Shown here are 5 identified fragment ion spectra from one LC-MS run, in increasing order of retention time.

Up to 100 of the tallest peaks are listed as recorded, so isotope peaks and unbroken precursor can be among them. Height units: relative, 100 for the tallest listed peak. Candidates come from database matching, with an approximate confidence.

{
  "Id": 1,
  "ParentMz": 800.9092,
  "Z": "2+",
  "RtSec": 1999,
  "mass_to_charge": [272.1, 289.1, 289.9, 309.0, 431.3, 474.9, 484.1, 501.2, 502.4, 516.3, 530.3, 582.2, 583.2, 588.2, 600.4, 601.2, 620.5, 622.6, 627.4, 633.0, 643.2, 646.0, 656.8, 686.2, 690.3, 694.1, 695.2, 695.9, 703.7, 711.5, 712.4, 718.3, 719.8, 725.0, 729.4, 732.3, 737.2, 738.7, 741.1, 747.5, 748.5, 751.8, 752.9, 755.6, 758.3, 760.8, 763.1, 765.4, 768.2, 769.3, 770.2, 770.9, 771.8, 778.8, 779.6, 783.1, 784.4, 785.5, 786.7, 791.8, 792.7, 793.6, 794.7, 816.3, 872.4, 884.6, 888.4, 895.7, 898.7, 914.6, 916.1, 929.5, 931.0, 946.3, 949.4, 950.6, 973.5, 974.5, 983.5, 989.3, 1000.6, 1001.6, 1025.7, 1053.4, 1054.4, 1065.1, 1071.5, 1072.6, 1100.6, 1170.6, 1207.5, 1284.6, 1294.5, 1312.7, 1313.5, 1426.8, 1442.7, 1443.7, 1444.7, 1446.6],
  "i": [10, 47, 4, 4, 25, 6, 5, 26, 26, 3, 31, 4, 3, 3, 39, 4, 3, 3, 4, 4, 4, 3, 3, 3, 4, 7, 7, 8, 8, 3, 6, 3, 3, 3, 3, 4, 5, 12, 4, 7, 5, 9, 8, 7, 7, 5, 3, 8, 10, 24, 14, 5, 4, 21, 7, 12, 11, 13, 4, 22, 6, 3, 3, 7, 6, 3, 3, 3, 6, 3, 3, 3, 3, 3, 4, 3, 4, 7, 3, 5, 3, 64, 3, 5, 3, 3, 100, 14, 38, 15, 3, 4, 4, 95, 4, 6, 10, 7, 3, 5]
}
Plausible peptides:
1) [TMT6plex]-SNVPSASEVPDNR | 99%
Mods: a TMT 6/10/11-plex tag on the N-terminus; Mass error: -1.1 ppm; Share of listed intensity explained: 61%; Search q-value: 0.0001; Source protein: E3 ubiquitin-protein ligase MARCHF7 (MARCHF7, Q9H992); Observed mass: 1599.804 Da
Interpreted peaks:
mz,ion
1071.5,y(10)
1312.7,b(11)
1001.6,b(8)
289.1,y(2)
600.4,y(5)
1100.6,b(9)
530.3,b(3)
502.4,a(3)
501.2,y(4)
431.3,b(2)
791.8,parent-H2O^2+
1170.6,y(11)
1072.6,y(10) isotope
785.5,b(6)
272.1,y(2)-NH3
974.5,y(9)
712.4,y(6)-NH3
872.4,b(7)
1426.8,b(12)
1053.4,y(10)-H2O
973.5,a(8)
1284.6,y(12)
1313.5,b(11) isotope
627.4,b(4)
601.2,y(5) isotope
983.5,b(8)-H2O
1054.4,y(10)-H2O isotope
729.4,y(6)

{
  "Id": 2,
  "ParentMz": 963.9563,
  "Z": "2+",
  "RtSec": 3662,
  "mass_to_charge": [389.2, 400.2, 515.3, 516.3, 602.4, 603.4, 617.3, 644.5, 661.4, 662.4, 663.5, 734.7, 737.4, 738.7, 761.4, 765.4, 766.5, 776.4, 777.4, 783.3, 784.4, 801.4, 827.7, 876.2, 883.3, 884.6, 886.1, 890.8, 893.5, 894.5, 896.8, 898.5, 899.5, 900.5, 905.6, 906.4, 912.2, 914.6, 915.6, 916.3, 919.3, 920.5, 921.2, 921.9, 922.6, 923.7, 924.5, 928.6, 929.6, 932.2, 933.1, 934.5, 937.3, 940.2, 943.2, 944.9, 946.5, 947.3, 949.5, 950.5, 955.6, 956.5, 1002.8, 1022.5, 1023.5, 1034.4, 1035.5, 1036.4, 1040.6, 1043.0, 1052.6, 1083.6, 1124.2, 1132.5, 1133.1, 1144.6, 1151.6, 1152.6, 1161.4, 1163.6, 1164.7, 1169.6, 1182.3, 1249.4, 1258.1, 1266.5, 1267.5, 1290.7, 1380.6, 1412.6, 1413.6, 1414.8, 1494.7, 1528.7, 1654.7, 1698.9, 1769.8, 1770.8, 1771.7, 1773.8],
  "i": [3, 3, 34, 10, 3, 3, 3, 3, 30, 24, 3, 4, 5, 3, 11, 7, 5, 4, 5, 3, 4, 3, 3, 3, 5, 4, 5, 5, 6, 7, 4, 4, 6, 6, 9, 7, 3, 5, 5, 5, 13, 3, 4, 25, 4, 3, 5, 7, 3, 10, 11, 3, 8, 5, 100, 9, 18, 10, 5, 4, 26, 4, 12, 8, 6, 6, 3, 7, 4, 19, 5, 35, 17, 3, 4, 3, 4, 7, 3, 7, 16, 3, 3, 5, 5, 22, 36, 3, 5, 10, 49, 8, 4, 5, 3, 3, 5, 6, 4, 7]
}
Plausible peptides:
1) [TMT6plex]-GLDSYQEEDLNC[Carbamidomethyl]VR | 99%
Mods: a TMT 6/10/11-plex tag on the N-terminus and carbamidomethylation on C12; Mass error: -0.6 ppm; Share of listed intensity explained: 19%; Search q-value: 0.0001; Source protein: Isoform 3 of Kinesin-like protein KIF13A (KIF13A, Q9H1H9-3); Observed mass: 1925.898 Da
Interpreted peaks:
mz,ion
515.3,b(3)
661.4,y(5)
1266.5,b(9)
1412.6,y(11)
516.3,b(3) isotope
905.6,y(7)
1022.5,b(7)
765.4,b(5)
893.5,b(6)
1023.5,b(7) isotope
1034.4,y(8)
737.4,a(5)
1151.6,b(8)
776.4,y(6)
602.4,b(4)
1144.6,y(9)-H2O
1035.5,y(8) isotope

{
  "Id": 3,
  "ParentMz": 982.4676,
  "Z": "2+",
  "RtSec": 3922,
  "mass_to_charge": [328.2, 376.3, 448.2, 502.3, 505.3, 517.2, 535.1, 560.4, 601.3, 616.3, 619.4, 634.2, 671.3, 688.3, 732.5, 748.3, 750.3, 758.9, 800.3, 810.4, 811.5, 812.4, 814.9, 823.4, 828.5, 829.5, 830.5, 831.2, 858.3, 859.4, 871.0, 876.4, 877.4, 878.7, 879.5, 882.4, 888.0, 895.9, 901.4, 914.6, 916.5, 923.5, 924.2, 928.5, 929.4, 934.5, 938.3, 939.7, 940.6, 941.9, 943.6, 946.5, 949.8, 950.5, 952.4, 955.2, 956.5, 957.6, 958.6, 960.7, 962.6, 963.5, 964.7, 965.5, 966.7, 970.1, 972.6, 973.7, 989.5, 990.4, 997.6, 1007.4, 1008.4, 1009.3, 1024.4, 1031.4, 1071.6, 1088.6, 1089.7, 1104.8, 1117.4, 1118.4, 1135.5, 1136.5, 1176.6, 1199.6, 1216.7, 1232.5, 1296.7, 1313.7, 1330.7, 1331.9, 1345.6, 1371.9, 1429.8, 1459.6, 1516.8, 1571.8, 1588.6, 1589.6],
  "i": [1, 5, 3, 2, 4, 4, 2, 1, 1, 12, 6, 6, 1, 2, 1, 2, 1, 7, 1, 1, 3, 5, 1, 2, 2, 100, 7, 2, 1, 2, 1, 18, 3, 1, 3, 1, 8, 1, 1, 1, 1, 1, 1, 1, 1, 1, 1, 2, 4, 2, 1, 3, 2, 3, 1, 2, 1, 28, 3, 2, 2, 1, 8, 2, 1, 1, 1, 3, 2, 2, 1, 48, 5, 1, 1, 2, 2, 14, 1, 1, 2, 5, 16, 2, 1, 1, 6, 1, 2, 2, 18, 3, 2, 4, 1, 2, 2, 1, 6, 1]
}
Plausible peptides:
1) [Acetyl]-M[Oxidation]EESVNQMQPLNEK[TMT6plex] | 99%
Mods: acetylation on the N-terminus, oxidation on M1 and a TMT 6/10/11-plex tag on K14; Mass error: -1.2 ppm; Share of listed intensity explained: 78%; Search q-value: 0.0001; Source protein: RNA-binding protein RO60 (RO60, P10155); Observed mass: 1962.921 Da
Interpreted peaks:
mz,ion
829.5,y(5)
1007.4,b(8)
957.6,y(6)
1330.7,y(9)
876.4,b(7)
1135.5,b(9)
1088.6,y(7)
616.3,b(5)-H2O
888.0,y(13)^2+
830.5,y(5) isotope
758.9,y(11)^2+
619.4,y(3)
634.2,b(5)
1588.6,b(13)
1216.7,y(8)
376.3,y(1)
1118.4,b(9)-NH3
1008.4,b(8) isotope
812.4,y(5)-NH3
505.3,y(2)
517.2,b(4)-H2O
940.6,y(6)-NH3
448.2,b(3)
973.7,parent-H2O^2+
958.6,y(6) isotope
811.5,y(5)-H2O
1331.9,y(9) isotope
877.4,b(7) isotope
1345.6,b(11)
990.4,b(8)-NH3
748.3,b(6)
859.4,b(7)-NH3
823.4,y(12)^2+
1313.7,y(9)-NH3
1136.5,b(9) isotope
1089.7,y(7) isotope
1589.6,b(13) isotope

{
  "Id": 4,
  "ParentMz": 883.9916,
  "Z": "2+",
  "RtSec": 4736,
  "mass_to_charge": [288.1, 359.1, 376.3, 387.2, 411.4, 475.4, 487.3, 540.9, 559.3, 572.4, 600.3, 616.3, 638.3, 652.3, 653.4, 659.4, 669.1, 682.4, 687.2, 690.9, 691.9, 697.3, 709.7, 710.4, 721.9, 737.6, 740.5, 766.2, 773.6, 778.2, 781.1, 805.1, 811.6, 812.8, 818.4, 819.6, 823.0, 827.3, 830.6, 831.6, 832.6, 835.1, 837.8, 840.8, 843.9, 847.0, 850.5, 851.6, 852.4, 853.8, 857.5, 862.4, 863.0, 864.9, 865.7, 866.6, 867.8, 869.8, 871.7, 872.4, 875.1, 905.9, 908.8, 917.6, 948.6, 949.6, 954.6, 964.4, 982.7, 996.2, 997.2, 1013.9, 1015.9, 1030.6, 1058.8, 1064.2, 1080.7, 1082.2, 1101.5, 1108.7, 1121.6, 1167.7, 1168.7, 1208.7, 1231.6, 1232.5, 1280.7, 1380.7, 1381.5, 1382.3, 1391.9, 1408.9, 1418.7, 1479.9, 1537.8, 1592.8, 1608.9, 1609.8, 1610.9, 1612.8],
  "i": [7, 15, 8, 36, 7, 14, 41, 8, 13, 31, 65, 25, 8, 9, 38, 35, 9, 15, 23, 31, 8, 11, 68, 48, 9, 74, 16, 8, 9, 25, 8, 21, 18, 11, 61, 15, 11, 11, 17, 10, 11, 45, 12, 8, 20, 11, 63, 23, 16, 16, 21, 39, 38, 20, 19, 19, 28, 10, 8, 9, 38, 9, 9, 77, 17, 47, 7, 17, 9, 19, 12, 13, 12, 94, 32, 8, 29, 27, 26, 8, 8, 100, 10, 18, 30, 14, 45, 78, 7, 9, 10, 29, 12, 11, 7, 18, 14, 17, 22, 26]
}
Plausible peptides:
1) [TMT6plex]-EQLHLVMQGDVIR | 99%
Mods: a TMT 6/10/11-plex tag on the N-terminus; Mass error: -1.4 ppm; Share of listed intensity explained: 46%; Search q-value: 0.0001; Source protein: Myb-binding protein 1A (MYBBP1A, Q9BQG0); Observed mass: 1765.969 Da
Interpreted peaks:
mz,ion
1167.7,y(10)
1030.6,y(9)
1380.7,b(10)
917.6,y(8)
737.6,b(4)
600.3,b(3)
850.5,b(5)
818.4,y(7)
949.6,b(6)
1280.7,y(11)
487.3,b(2)
875.1,parent-H2O^2+
387.2,y(3)
690.9,b(10)^2+
572.4,a(3)
1408.9,y(12)
1080.7,b(7)
851.6,b(5) isotope
1208.7,b(8)
1592.8,b(12)
819.6,y(7) isotope
359.1,b(1)
559.3,y(5)
1479.9,b(11)
1168.7,y(10) isotope
288.1,y(2)

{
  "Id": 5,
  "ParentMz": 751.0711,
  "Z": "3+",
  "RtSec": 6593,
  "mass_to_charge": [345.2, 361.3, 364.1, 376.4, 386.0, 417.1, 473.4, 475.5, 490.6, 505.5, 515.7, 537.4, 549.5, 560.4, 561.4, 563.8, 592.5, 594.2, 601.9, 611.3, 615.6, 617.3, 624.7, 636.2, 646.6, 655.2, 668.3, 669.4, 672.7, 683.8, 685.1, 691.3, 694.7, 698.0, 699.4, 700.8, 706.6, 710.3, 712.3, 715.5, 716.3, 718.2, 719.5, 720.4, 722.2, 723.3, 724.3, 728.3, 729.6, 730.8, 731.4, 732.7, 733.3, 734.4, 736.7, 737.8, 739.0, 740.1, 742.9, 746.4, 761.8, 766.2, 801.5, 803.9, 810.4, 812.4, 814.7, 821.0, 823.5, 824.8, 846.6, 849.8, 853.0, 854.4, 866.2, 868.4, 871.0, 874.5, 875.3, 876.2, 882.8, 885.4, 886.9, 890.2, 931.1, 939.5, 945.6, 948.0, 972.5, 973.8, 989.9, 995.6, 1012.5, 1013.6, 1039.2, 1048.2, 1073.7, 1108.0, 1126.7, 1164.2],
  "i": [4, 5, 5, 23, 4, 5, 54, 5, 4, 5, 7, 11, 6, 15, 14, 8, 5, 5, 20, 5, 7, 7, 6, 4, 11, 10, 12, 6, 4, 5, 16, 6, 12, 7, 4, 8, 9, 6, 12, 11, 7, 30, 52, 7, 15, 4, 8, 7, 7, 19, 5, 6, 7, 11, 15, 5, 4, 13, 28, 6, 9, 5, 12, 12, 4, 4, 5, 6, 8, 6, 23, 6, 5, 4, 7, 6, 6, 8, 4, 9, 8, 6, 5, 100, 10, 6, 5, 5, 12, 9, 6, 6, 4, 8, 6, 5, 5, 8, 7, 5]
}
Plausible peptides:
1) [TMT6plex]-EIEGSQVTFDVAWSPK[TMT6plex] | 90%
Mods: a TMT 6/10/11-plex tag on the N-terminus and a TMT 6/10/11-plex tag on K16; Mass error: -1.0 ppm; Share of listed intensity explained: 31%; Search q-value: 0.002; Source protein: Di-N-acetylchitobiase (CTBS, Q01459); Observed mass: 2250.191 Da
Interpreted peaks:
mz,ion
890.2,b(14)^2+
473.4,y(2)
718.2,b(11)^2+
376.4,y(1)
846.6,b(13)^2+
601.9,b(9)-H2O^2+
560.4,y(3)
972.5,b(7)
668.3,b(10)^2+
537.4,b(8)^2+
746.4,y(4)
1073.7,b(8)

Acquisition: The specimen is from Homo sapiens. Digest: trypsin. MS2 spectra: CID, acquired on Orbitrap Fusion Lumos. MS2 resolution: low (0.5 m/z tolerance).